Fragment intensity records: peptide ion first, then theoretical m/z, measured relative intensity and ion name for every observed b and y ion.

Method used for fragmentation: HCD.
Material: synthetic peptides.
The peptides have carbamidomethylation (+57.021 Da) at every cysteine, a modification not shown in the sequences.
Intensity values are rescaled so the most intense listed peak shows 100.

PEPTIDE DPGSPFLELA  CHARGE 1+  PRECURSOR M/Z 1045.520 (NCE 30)
m/z = 203.139; h = 13; ion = y2
m/z = 270.108; h = 24; ion = b3
m/z = 357.140; h = 56; ion = b4
m/z = 445.266; h = 13; ion = y4
m/z = 454.193; h = 20; ion = b5
m/z = 601.262; h = 43; ion = b6
m/z = 689.387; h = 62; ion = y6
m/z = 714.346; h = 75; ion = b7
m/z = 843.388; h = 100; ion = b8
m/z = 956.472; h = 27; ion = b9

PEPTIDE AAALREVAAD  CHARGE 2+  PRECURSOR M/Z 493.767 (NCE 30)
m/z = 134.045; h = 50; ion = y1
m/z = 143.081; h = 38; ion = b2
m/z = 205.082; h = 54; ion = y2
m/z = 214.119; h = 11; ion = b3
m/z = 276.119; h = 7; ion = y3
m/z = 356.211; h = 13; ion = b7++
m/z = 391.730; h = 11; ion = b8++
m/z = 483.304; h = 6; ion = b5
m/z = 612.346; h = 13; ion = b6
m/z = 660.331; h = 11; ion = y6
m/z = 711.415; h = 56; ion = b7
m/z = 773.415; h = 16; ion = y7
m/z = 782.452; h = 100; ion = b8
m/z = 844.452; h = 46; ion = y8
m/z = 853.489; h = 29; ion = b9
m/z = 915.489; h = 6; ion = y9

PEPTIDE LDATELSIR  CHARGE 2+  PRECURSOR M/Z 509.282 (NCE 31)
m/z = 175.119; h = 15; ion = y1
m/z = 229.118; h = 86; ion = b2
m/z = 288.203; h = 5; ion = y2
m/z = 300.155; h = 20; ion = b3
m/z = 359.708; h = 4; ion = y6++
m/z = 375.235; h = 27; ion = y3
m/z = 395.227; h = 3; ion = y7++
m/z = 401.203; h = 5; ion = b4
m/z = 488.319; h = 43; ion = y4
m/z = 530.246; h = 4; ion = b5
m/z = 617.362; h = 60; ion = y5
m/z = 718.409; h = 60; ion = y6
m/z = 789.446; h = 100; ion = y7
m/z = 904.473; h = 62; ion = y8

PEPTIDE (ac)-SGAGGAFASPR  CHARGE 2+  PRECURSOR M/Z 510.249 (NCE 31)
m/z = 175.119; h = 10; ion = y1
m/z = 187.071; h = 21; ion = b2
m/z = 258.108; h = 32; ion = b3
m/z = 272.172; h = 17; ion = y2
m/z = 289.158; h = 2; ion = y5++
m/z = 315.130; h = 15; ion = b4
m/z = 359.204; h = 27; ion = y3
m/z = 372.151; h = 34; ion = b5
m/z = 381.698; h = 2; ion = y8++
m/z = 430.241; h = 36; ion = y4
m/z = 443.188; h = 21; ion = b6
m/z = 445.728; h = 2; ion = y10++
m/z = 577.309; h = 65; ion = y5
m/z = 590.257; h = 4; ion = b7
m/z = 648.346; h = 19; ion = y6
m/z = 705.368; h = 38; ion = y7
m/z = 762.389; h = 100; ion = y8
m/z = 833.426; h = 4; ion = y9
m/z = 890.448; h = 3; ion = y10

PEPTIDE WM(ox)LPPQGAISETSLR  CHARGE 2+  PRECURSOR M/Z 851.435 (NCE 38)
m/z = 175.119; h = 14; ion = y1
m/z = 288.203; h = 3; ion = y2
m/z = 334.122; h = 60; ion = b2
m/z = 375.235; h = 4; ion = y3
m/z = 447.206; h = 8; ion = b3
m/z = 467.254; h = 4; ion = y9++
m/z = 476.283; h = 17; ion = y4
m/z = 531.283; h = 2; ion = y10++
m/z = 579.809; h = 25; ion = y11++
m/z = 605.325; h = 5; ion = y5
m/z = 628.336; h = 92; ion = y12++
m/z = 692.357; h = 25; ion = y6
m/z = 805.441; h = 16; ion = y7
m/z = 876.479; h = 10; ion = y8
m/z = 933.500; h = 55; ion = y9
m/z = 1061.559; h = 17; ion = y10
m/z = 1158.611; h = 60; ion = y11
m/z = 1255.664; h = 100; ion = y12
m/z = 1368.748; h = 23; ion = y13

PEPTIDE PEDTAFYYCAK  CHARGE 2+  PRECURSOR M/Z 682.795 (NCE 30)
m/z = 147.113; h = 16; ion = y1
m/z = 218.150; h = 24; ion = y2
m/z = 227.103; h = 88; ion = b2
m/z = 342.130; h = 100; ion = b3
m/z = 378.181; h = 76; ion = y3
m/z = 443.177; h = 24; ion = b4
m/z = 514.214; h = 24; ion = b5
m/z = 541.244; h = 76; ion = y4
m/z = 661.283; h = 17; ion = b6
m/z = 704.307; h = 71; ion = y5
m/z = 824.346; h = 9; ion = b7
m/z = 851.376; h = 82; ion = y6
m/z = 922.413; h = 56; ion = y7
m/z = 987.409; h = 3; ion = b8
m/z = 1023.460; h = 40; ion = y8
m/z = 1138.487; h = 94; ion = y9
m/z = 1267.530; h = 59; ion = y10